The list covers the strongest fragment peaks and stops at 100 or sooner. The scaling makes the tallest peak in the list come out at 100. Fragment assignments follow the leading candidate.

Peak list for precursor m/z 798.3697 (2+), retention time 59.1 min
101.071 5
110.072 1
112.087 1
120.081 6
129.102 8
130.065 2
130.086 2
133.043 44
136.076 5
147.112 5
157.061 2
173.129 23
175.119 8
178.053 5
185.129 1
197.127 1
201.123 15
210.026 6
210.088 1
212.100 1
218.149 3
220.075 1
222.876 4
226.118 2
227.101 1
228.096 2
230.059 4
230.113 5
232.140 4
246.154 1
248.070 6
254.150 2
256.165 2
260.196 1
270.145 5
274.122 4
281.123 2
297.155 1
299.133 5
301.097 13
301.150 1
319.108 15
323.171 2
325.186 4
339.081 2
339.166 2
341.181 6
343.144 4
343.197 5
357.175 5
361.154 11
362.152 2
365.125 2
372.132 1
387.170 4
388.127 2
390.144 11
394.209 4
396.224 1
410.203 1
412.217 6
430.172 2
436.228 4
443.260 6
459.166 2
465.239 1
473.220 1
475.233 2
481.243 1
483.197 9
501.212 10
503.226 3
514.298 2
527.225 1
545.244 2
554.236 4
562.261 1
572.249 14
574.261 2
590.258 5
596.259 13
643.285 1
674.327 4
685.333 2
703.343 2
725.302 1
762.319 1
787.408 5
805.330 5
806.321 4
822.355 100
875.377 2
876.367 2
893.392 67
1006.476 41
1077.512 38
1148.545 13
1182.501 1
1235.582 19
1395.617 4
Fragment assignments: imm R-NH3 at 112.087, imm F at 120.081, imm C(cam) at 133.043, a2+ at 173.129, y1+ at 175.119, int AL at 185.129, b2+ at 201.123, int SAA-H2O at 212.100, int C(cam)S-CO at 220.075, int PE at 227.101, int C(cam)S-H2O at 230.059, int SAA at 230.113, y2+ at 232.140, int C(cam)S at 248.070, int AAL at 256.165, int LC(cam) at 274.122, int C(cam)SA-H2O at 301.097, int C(cam)SA at 319.108, b3-H2O+ at 343.144, int SAAL at 343.197, b3+ at 361.154, int C(cam)GF at 365.125, int C(cam)SAA at 390.144, b4-H2O+ at 430.172, y4+ at 436.228, b5-H2O+ at 501.212, a6+ at 562.261, b6-H2O+ at 572.249, b6+ at 590.258, y5+ at 596.259, b7-H2O+ at 685.333, b7+ at 703.343, y6+ at 725.302, y7-NH3+ at 805.330, y7+ at 822.355, y8-H2O+ at 875.377, y8-NH3+ at 876.367, y8+ at 893.392, y9+ at 1006.476, y10+ at 1077.512, y11+ at 1148.545, y12+ at 1235.582, y13+ at 1395.617
Sequence: SLC(cam)SAALAPEC(cam)GFGR
Estimated probability: 99%
Close rivals: -
Monoisotopic mass: 1594.7232 Da
Error: +1.0 ppm
Bond coverage: 12 of 14
From protein: Diacylglycerol kinase theta (DGKQ, P52824)
Organism: Homo sapiens
Order taken from the database: S1-L2, G12-F13

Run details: Material from Homo sapiens was analysed. Fragmentation mode: HCD.